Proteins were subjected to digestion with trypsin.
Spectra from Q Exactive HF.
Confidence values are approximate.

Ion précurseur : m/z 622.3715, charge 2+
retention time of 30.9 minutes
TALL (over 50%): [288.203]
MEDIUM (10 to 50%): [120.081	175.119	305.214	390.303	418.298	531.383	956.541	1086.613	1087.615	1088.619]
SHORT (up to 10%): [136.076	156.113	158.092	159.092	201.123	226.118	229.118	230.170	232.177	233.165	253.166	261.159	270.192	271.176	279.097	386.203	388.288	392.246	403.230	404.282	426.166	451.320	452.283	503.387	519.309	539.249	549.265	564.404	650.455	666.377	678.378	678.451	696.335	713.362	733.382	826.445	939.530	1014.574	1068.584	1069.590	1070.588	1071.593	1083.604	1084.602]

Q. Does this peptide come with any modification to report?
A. Yes. To be listed: a TMTpro tag on the N-terminus.

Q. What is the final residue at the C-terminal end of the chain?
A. Arginine, written R.

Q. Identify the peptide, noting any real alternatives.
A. [+304.2071]-LIFYDLR
Chance of being right: 0.95

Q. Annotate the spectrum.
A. 288.20 y2; 175.12 y1; 418.30 b1; 120.08 immonium F; 531.38 b2; 305.21 intact tag; 956.54 b5; 390.30 a1; 136.08 immonium Y; 271.18 y2-NH3; 678.45 b3; 158.09 y1-NH3; 426.17 int(FYD); 201.12 int(DL-CO); 386.20 y3-NH3; 826.45 y6; 539.25 int(IFYD); 261.16 int(IF); 713.36 y5; 279.10 int(YD); 229.12 int(DL); 233.17 int(IF-CO); 650.46 a3; 549.27 y4-NH3; 503.39 a2; 403.23 y3; 696.34 y5-NH3; 270.19 y2-H2O

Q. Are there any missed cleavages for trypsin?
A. There are none.